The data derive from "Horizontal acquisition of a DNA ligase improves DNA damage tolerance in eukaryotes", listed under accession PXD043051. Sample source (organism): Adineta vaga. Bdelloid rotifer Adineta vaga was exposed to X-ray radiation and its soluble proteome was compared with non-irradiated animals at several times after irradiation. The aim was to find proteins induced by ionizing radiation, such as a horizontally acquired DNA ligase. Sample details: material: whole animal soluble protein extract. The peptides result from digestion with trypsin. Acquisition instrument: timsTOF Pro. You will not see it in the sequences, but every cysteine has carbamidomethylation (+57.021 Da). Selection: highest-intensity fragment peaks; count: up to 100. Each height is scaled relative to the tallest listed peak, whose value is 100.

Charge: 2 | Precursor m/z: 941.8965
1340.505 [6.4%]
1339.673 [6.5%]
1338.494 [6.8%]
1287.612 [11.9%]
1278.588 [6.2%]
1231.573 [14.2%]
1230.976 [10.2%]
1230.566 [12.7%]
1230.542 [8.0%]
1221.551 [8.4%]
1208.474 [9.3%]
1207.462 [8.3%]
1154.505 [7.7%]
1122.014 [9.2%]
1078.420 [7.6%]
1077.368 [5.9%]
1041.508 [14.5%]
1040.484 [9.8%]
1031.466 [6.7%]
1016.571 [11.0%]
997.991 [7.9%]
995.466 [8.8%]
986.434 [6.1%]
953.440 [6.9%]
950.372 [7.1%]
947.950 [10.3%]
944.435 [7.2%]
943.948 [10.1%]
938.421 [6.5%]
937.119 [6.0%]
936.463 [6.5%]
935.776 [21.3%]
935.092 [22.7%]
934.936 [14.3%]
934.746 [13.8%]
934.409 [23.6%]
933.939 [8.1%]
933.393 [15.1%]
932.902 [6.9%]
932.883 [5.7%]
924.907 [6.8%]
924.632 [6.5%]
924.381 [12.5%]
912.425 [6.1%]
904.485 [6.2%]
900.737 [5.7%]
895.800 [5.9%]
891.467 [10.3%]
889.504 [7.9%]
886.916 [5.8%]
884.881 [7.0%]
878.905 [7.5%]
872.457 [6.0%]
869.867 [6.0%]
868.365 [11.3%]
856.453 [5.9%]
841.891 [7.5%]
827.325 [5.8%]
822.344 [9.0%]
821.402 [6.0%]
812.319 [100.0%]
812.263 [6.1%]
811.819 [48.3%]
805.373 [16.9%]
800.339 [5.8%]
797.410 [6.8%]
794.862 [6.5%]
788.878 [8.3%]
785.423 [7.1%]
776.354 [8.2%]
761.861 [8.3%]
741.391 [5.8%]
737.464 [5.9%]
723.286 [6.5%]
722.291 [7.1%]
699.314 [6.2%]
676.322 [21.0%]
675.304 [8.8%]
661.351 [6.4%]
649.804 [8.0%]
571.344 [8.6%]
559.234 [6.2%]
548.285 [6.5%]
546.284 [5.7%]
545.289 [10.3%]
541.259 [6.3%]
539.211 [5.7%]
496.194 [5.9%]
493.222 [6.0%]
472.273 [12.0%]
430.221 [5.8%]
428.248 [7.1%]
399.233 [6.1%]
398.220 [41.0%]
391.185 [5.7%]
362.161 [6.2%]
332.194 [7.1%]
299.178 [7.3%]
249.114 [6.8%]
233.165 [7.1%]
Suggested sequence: FLHFMEENCEEQNR, secure, 99%
Modified residues: only the fixed ones
Formula: C79H115N23O27S2
Error: +0.5 ppm
Matched intensity: 24%
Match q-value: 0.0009
Observed mass: 1881.778 Da
Ion assignments:
y12²⁺ 811.819
b3 398.220
b7 934.409
b5 676.322
b6 805.373
p-NH3²⁺ 933.393
y13²⁺ 868.365
b4 545.289
b9 1208.474
y5 675.304
y9 1207.462
y8 1078.420
a2 233.165
y10 1338.494
p-H2O²⁺ 932.883